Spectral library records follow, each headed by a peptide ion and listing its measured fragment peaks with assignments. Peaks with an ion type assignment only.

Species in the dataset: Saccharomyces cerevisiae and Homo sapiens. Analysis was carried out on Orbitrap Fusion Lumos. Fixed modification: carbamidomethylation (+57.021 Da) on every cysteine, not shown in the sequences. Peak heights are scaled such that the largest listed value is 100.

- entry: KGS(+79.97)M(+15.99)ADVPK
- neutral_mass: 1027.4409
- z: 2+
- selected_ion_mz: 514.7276
│ Peak m/z │ int │ ion │
│ 101.107 │ 3 │ a1 │
│ 129.102 │ 52 │ y1-H2O │
│ 130.086 │ 5 │ y1-NH3 │
│ 147.113 │ 17 │ y1 │
│ 186.123 │ 10 │ b2 │
│ 226.155 │ 22 │ y2-H2O │
│ 244.165 │ 100 │ y2 │
│ 255.144 │ 4 │ b3-H3PO4 │
│ 294.625 │ 3 │ b6-H3PO4^2 │
│ 343.234 │ 28 │ y3 │
│ 401.691 │ 3 │ y8-H3PO4^2 │
│ 465.739 │ 93 │ p-H3PO4^2 │
│ 482.728 │ 44 │ p-CH4SO^2 │
│ 505.722 │ 4 │ p-H2O^2 │
│ 506.216 │ 10 │ p-NH3^2 │
│ 529.298 │ 3 │ y5 │
│ 588.244 │ 15 │ b6-H3PO4 │
│ 622.223 │ 9 │ b6-CH4SO │
│ 668.210 │ 4 │ b6-H2O │
│ 669.196 │ 4 │ b6-NH3 │
│ 676.334 │ 3 │ y6 │
│ 686.220 │ 28 │ b6 │
│ 687.312 │ 43 │ b7-H3PO4 │
│ 721.291 │ 10 │ b7-CH4SO │
│ 745.357 │ 7 │ y7-H3PO4 │
│ 757.292 │ 7 │ a7 │
│ 784.370 │ 3 │ b8-H3PO4 │
│ 785.288 │ 33 │ b7 │
│ 802.376 │ 16 │ y8-H3PO4 │
│ 900.354 │ 5 │ y8 │
How sure: very high

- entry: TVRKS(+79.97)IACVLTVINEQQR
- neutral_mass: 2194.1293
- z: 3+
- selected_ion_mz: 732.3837
│ Peak m/z │ int │ ion │
│ 173.128 │ 14 │ a2 │
│ 175.119 │ 6 │ y1 │
│ 201.124 │ 9 │ b2 │
│ 215.139 │ 7 │ int. LT │
│ 232.075 │ 5 │ int. AC │
│ 303.177 │ 5 │ y2 │
│ 431.236 │ 11 │ y3 │
│ 449.751 │ 9 │ b8-H3PO4^2 │
│ 485.321 │ 5 │ b4 │
│ 498.740 │ 11 │ b8^2 │
│ 499.285 │ 13 │ b9-H3PO4^2 │
│ 548.275 │ 18 │ b9^2 │
│ 555.828 │ 12 │ b10-H3PO4^2 │
│ 560.279 │ 11 │ y4 │
│ 604.817 │ 10 │ b10^2 │
│ 606.357 │ 6 │ b11-H3PO4^2 │
│ 646.334 │ 25 │ b11-H2O^2 │
│ 655.339 │ 13 │ b11^2 │
│ 655.890 │ 5 │ b12-H3PO4^2 │
│ 667.426 │ 9 │ b6-H3PO4 │
│ 674.322 │ 59 │ y5 │
│ 695.867 │ 14 │ b12-H2O^2 │
│ 699.726 │ 8 │ p-H3PO4^3 │
│ 704.872 │ 5 │ b12^2 │
│ 726.712 │ 7 │ p-NH3^3 │
│ 770.381 │ 5 │ y6-NH3 │
│ 787.406 │ 86 │ y6 │
│ 886.474 │ 54 │ y7 │
│ 987.523 │ 100 │ y8 │
│ 1082.596 │ 5 │ y9-H2O │
│ 1095.538 │ 5 │ b9 │
│ 1100.609 │ 41 │ y9 │
│ 1110.638 │ 5 │ b10-H3PO4 │
│ 1199.677 │ 12 │ y10 │
How sure: very high

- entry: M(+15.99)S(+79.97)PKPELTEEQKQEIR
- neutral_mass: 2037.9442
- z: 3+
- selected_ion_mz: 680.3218
│ Peak m/z │ int │ ion │
│ 175.119 │ 19 │ y1 │
│ 226.155 │ 4 │ int. PK │
│ 227.103 │ 4 │ int. PE │
│ 288.204 │ 22 │ y2 │
│ 392.230 │ 5 │ y6-H2O^2 │
│ 392.722 │ 7 │ y6-NH3^2 │
│ 417.247 │ 6 │ y3 │
│ 442.215 │ 6 │ b4-H3PO4 │
│ 456.750 │ 4 │ y7-H2O^2 │
│ 545.307 │ 21 │ y4 │
│ 580.800 │ 4 │ y9^2 │
│ 647.665 │ 100 │ p-H3PO4^3 │
│ 658.990 │ 6 │ p-CH4SO^3 │
│ 673.402 │ 13 │ y5 │
│ 674.654 │ 4 │ p-NH3^3 │
│ 741.386 │ 5 │ y12-H2O^2 │
│ 750.391 │ 46 │ y12^2 │
│ 781.392 │ 7 │ b7-H3PO4 │
│ 801.458 │ 14 │ y6 │
│ 814.435 │ 4 │ y13^2 │
│ 827.394 │ 8 │ b14-H3PO4^2 │
│ 862.965 │ 8 │ y14^2 │
│ 930.502 │ 10 │ y7 │
│ 1011.487 │ 4 │ b9-H3PO4 │
│ 1059.544 │ 9 │ y8 │
│ 1499.780 │ 4 │ y12 │
How sure: very high

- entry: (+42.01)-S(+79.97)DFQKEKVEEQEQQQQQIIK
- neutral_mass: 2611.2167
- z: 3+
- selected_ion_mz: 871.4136
│ Peak m/z │ int │ ion │
│ 227.066 │ 32 │ b2-H3PO4 │
│ 240.098 │ 10 │ int. EQ-H2O │
│ 257.124 │ 7 │ int. QQ │
│ 258.108 │ 6 │ int. EQ │
│ 260.197 │ 31 │ y2 │
│ 373.281 │ 16 │ y3 │
│ 374.134 │ 14 │ b3-H3PO4 │
│ 391.161 │ 7 │ int. DFQ │
│ 501.340 │ 13 │ y4 │
│ 502.193 │ 22 │ b4-H3PO4 │
│ 558.273 │ 6 │ b9-H3PO4^2 │
│ 622.794 │ 7 │ b10-H3PO4^2 │
│ 629.399 │ 17 │ y5 │
│ 686.823 │ 10 │ b11-H3PO4^2 │
│ 740.429 │ 6 │ y6-NH3 │
│ 751.345 │ 11 │ b12-H3PO4^2 │
│ 757.457 │ 26 │ y6 │
│ 759.330 │ 15 │ b6-H3PO4 │
│ 815.375 │ 13 │ b13-H3PO4^2 │
│ 838.754 │ 100 │ p-H3PO4^3 │
│ 868.487 │ 13 │ y7-NH3 │
│ 878.463 │ 7 │ y14^2 │
│ 879.404 │ 11 │ b14-H3PO4^2 │
│ 885.516 │ 33 │ y7 │
│ 887.422 │ 9 │ b7-H3PO4 │
│ 942.985 │ 9 │ y15^2 │
│ 986.492 │ 12 │ b8-H3PO4 │
│ 996.546 │ 14 │ y8-NH3 │
│ 1007.033 │ 15 │ y16^2 │
│ 1013.575 │ 26 │ y8 │
│ 1071.491 │ 14 │ b17-H3PO4^2 │
│ 1115.541 │ 11 │ b9-H3PO4 │
│ 1125.590 │ 8 │ y9-NH3 │
│ 1128.032 │ 7 │ b18-H3PO4^2 │
│ 1128.537 │ 13 │ b18-H3PO4^2 M+1 │
│ 1142.617 │ 24 │ y9 │
│ 1244.581 │ 10 │ b10-H3PO4 │
│ 1270.678 │ 8 │ y10 │
│ 1372.638 │ 8 │ b11-H3PO4 │
│ 1399.718 │ 10 │ y11 │
│ 1501.681 │ 6 │ b12-H3PO4 │
│ 1502.675 │ 7 │ b12-H3PO4 M+1 │
How sure: very high